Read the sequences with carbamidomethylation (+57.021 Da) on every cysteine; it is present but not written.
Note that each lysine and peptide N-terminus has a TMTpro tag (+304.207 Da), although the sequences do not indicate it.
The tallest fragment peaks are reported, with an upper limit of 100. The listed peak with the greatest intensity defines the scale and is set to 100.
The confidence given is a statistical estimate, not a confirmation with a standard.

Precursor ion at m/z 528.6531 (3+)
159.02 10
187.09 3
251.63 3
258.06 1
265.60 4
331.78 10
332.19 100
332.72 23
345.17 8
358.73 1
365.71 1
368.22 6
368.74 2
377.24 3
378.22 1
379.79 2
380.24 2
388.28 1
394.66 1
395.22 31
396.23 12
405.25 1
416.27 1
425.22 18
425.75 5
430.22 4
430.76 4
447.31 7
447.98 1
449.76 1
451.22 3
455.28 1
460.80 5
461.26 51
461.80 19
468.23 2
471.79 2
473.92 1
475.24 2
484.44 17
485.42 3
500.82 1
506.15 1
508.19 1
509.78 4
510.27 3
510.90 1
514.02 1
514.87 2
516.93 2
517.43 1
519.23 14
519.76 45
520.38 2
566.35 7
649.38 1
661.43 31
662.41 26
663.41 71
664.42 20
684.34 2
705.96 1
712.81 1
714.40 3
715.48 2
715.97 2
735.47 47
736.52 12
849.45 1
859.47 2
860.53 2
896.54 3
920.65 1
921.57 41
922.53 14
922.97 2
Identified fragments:
- y2+, 566.35
- y3+, 663.41
- y3++, 332.19
- y4++, 425.22
- y5++, 460.80
- b4+, 735.47
- b4++, 368.22
- b5+, 921.57
- b6++, 509.78
- W immonium, 159.02
- b4+ isotope, 736.52
- b5+ isotope, 922.53
Sequence: IVFAWPKD
Certainty: near certain
Modified residues: only the fixed ones
Monoisotopic mass: 1582.9368 Da
Precursor mass error: +0.4 ppm
Cleavages seen: 4 of 7
Protein match: Alkyl hydroperoxide reductase C (KY5_5158c, A0A291QF84)
Protein positions: 39-46
Taxon: Streptomyces formicae
Measured neutral mass: 1582.937 Da
Peptide ends: one end was not made by the enzyme

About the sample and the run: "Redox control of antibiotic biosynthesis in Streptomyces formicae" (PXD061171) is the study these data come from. Sample organism: Streptomyces formicae. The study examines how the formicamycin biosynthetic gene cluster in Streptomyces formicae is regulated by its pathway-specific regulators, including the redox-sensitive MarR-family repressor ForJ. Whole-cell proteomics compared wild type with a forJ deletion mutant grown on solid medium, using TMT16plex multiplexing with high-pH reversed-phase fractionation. The sample: material: whole-cell biomass; medium: SFM agar; time: 5 days growth. Protease for the digest: trypsin. The instrument was Orbitrap Eclipse, and the fragmentation method was CID. Expect fragment mass errors of up to 0.5 m/z.